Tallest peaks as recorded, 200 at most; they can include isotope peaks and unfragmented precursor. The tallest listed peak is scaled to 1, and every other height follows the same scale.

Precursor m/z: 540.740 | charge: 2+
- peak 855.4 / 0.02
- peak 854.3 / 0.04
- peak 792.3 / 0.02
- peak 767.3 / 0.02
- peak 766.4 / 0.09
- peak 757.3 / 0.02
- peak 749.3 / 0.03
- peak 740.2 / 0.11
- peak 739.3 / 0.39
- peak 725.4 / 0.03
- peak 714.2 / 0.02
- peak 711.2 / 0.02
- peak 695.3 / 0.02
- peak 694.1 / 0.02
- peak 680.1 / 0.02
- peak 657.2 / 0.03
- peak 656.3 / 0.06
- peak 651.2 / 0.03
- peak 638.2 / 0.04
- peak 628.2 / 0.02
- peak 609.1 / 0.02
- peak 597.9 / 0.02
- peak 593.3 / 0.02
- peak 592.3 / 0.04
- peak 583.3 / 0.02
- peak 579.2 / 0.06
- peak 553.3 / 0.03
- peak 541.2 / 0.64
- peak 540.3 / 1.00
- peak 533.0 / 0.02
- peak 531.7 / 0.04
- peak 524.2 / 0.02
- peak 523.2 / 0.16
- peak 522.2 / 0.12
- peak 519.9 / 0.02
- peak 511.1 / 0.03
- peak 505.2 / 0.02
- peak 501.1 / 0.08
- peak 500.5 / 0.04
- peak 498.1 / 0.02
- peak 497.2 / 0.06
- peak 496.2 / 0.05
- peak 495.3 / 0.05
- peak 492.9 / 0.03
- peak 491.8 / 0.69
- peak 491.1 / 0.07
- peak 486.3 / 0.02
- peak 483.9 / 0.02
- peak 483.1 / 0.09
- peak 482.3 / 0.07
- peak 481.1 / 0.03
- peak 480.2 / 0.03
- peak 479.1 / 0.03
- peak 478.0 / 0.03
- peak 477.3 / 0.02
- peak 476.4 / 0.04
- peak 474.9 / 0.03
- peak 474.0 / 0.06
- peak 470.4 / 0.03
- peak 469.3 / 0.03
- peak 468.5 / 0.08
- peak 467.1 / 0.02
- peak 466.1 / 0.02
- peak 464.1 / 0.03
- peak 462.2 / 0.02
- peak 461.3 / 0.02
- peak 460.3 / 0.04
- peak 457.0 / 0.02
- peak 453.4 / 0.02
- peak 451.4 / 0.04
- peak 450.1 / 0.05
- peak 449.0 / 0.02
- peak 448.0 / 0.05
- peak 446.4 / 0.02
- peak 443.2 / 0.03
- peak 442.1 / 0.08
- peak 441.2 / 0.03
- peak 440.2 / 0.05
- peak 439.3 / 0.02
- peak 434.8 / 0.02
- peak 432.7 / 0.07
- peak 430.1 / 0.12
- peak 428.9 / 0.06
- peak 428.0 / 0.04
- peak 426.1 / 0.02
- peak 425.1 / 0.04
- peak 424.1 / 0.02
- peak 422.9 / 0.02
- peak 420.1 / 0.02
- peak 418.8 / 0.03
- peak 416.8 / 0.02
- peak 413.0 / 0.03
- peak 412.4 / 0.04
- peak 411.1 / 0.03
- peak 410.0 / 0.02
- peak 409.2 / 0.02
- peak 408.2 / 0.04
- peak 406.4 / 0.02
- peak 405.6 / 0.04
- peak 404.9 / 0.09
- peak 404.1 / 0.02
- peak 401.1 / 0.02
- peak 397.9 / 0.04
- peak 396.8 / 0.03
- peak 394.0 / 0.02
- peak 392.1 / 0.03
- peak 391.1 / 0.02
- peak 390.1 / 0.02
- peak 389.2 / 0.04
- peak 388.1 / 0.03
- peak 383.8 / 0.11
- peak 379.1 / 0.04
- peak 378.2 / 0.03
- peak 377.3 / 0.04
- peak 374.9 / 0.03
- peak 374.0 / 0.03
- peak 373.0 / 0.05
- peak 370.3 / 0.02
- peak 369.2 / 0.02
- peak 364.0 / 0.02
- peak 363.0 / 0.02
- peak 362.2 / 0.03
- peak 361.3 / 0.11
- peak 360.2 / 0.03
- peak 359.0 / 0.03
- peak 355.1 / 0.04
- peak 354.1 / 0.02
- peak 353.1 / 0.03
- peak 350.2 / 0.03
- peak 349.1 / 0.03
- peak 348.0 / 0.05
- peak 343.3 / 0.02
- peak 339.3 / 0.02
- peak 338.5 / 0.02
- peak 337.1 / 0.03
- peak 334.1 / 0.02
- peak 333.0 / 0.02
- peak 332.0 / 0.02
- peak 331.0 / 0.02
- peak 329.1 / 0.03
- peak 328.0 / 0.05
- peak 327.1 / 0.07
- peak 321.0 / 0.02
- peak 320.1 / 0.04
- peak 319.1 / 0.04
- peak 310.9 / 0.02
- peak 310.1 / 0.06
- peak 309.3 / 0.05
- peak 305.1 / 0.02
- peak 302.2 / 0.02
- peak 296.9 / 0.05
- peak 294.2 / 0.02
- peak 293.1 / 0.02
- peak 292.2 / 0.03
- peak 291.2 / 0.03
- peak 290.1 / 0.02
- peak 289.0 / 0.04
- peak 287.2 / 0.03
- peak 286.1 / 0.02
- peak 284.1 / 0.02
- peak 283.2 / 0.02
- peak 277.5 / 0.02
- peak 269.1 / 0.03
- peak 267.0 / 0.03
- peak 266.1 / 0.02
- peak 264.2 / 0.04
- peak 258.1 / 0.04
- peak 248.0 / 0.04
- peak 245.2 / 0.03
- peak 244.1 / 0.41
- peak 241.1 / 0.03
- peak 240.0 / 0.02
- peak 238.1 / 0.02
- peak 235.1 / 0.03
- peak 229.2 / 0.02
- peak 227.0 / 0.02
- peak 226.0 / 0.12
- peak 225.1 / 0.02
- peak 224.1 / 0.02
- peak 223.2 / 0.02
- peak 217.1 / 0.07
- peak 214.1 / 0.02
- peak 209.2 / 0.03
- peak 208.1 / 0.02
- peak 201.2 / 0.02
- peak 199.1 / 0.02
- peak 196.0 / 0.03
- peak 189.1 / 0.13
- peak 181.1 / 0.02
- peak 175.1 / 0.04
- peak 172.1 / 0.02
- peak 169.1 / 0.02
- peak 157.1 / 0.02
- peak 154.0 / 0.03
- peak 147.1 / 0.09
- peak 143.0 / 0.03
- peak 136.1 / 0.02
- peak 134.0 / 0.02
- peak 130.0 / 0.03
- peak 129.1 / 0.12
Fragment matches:
y1+: 147.1
y2+: 244.1
y7++: 432.7
y8++: 497.2
b2+: 217.1
b4+: 430.1
b6+: 656.3
y1-H2O+: 129.1
y2-H2O+: 226.0
y3-H3PO4+: 327.1
y5-H3PO4+: 553.3
y7-H3PO4+: 766.4
y7-H3PO4++: 383.8
b7-H3PO4+: 739.3
a2+: 189.1
precursor-H3PO4++: 491.8
b6+ M+1: 657.2
b7-H3PO4+ M+1: 740.2
y7-H3PO4+ M+1: 767.3
Leading candidate: SEGRPET(ph)PK 0.99
Molecular formula: C41H70N13O19P | Matched intensity: 27% | Cleavages seen: 6 of 8 | Measured neutral mass: 1079.465 Da | Stretches of unproven order: G3-R4, P5-E6

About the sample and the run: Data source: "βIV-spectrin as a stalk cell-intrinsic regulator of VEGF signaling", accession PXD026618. Organism of origin: Mus musculus. Experimental condition: material: endothelial cells; extract: phosphopeptide enrichment, Fe-NTA. The mass spectrometer used for acquisition was Orbitrap Fusion Lumos. Expect fragment mass errors of up to 0.5 m/z.